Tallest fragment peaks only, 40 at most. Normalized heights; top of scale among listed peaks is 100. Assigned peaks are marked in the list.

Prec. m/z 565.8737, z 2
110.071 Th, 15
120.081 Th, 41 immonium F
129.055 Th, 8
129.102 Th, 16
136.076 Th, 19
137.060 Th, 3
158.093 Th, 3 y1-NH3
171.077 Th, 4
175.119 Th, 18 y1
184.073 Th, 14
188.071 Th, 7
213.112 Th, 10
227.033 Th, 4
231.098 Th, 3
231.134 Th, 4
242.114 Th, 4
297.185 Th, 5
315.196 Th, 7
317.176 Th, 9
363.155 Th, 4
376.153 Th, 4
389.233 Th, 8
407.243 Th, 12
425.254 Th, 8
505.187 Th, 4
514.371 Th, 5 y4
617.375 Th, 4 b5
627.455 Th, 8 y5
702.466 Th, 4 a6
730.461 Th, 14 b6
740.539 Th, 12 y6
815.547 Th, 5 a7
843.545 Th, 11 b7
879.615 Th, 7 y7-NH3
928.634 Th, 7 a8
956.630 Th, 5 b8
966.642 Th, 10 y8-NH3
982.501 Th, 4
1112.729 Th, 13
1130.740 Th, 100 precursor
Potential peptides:
1. FSRLILILR: 99%
Molecular formula: C54H95N15O11 | Theoretical neutral mass: 1129.7335 Da | Precursor error: -0.6 ppm | Matched intensity: 57% | Cleavages seen: 6 of 8 | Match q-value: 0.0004 | Protein's organism: Homo sapiens | Measured neutral mass: 1129.733 Da

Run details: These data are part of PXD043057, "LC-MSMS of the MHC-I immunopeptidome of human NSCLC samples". organism=Homo sapiens. Sample details: material: lung tumor tissue; clinical group: non-small cell lung carcinoma; extract: MHC class I immunoprecipitation (W6/32), eluted peptides. Keep in mind that nobody digested this sample with a protease before measuring it. Tandem mass spectra were obtained on orbitrap.